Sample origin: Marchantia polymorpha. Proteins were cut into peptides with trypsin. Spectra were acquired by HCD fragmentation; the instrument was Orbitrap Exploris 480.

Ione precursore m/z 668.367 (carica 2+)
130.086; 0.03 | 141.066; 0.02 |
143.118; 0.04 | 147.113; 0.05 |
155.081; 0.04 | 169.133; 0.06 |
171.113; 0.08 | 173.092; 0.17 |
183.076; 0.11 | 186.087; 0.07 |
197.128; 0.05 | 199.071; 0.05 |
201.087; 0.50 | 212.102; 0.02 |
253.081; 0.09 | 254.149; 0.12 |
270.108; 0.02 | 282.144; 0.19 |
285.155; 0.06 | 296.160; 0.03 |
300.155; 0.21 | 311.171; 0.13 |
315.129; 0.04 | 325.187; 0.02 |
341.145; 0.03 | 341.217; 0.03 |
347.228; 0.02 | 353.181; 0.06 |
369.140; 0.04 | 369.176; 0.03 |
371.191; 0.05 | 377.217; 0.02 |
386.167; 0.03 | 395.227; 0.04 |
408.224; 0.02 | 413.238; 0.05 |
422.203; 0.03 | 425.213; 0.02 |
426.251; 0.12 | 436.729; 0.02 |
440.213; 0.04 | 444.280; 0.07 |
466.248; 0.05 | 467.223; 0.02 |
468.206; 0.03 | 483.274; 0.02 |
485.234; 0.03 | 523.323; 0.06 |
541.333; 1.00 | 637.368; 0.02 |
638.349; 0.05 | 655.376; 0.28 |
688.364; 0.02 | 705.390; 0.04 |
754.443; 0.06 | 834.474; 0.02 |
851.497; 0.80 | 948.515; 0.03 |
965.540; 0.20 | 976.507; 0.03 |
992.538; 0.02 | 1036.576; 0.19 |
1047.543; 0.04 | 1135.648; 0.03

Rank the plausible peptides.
{"EAVANPVNPPTVK": 0.99}

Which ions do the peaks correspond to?
130.086 y1-NH3 | 143.118 int. AV-CO | 147.113 y1 | 169.133 int. PV-CO | 171.113 int. AV | 173.092 a2 | 183.076 b2-H2O | 186.087 int. AN | 197.128 int. PV | 201.087 b2 | 212.102 int. NP | 282.144 b3-H2O | 285.155 int. VAN | 296.160 int. PPT | 300.155 b3 | 311.171 int. NPV | 347.228 y3 | 353.181 b4-H2O | 371.191 b4 | 395.227 int. PPTV | 408.224 int. PVNP | 425.213 int. NPVN | 426.251 y8²⁺ | 444.280 y4 | 467.223 b5-H2O | 468.206 b5-NH3 | 483.274 y9²⁺ | 485.234 b5 | 523.323 y5-H2O | 541.333 y5 | 637.368 y6-H2O | 638.349 y6-NH3 | 655.376 y6 | 754.443 y7 | 834.474 y8-NH3 | 851.497 y8 | 948.515 y9-NH3 | 965.540 y9 | 1036.576 y10 | 1135.648 y11

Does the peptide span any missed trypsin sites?
No, none.

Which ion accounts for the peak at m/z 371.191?
What appears at m/z 371.191 is b4, namely the first 4 residues (EAVA), charge 1+.